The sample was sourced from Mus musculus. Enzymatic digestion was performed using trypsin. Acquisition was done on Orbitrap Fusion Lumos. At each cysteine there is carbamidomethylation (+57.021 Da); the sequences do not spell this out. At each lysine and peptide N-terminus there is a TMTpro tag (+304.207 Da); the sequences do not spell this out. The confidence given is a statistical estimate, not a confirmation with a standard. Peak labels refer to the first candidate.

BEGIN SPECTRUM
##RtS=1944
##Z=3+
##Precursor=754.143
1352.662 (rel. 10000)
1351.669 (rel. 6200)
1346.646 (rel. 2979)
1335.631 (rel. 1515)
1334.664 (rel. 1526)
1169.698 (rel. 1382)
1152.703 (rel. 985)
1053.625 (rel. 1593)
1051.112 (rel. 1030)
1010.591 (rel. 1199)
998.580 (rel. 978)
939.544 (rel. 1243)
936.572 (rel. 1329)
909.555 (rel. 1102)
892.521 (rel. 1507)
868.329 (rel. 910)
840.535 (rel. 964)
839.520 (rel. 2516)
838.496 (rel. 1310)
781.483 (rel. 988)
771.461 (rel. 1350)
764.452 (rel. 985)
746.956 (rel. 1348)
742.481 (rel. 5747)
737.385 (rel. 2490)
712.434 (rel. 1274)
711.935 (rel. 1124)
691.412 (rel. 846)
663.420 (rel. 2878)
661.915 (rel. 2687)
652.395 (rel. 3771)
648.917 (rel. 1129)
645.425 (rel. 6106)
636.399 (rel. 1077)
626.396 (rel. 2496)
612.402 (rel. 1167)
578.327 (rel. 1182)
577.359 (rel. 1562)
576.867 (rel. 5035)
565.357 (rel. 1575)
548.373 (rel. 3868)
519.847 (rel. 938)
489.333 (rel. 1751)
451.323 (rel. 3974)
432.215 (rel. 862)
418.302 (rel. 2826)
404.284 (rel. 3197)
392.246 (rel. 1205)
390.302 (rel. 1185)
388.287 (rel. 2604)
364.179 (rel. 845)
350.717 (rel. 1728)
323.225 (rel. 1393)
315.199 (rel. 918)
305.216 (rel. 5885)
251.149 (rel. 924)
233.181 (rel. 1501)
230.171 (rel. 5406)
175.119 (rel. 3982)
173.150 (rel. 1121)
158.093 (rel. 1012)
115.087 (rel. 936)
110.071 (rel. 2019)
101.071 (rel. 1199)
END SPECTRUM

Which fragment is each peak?
101.071 is imm. Q, 305.216 is cleaved tag, 390.302 is a(1)+, 418.302 is b(1)+, 451.323 is y(1)+, 489.333 is b(2)+, 548.373 is y(2)+, 636.399 is b(3)+, 645.425 is y(3)+, 742.481 is y(4)+, 764.452 is b(4)+, 839.520 is y(5)+, 892.521 is b(5)+, 936.572 is y(6)+

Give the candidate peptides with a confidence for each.
LAFQQKPPPPPK, secure

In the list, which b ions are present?
b1, b2, b3, b4 and b5.

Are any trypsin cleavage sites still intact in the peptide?
No missed sites.

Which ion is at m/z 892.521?
The peak at m/z 892.521 is b(5)+: the first 5 residues (LAFQQ), charge 1+.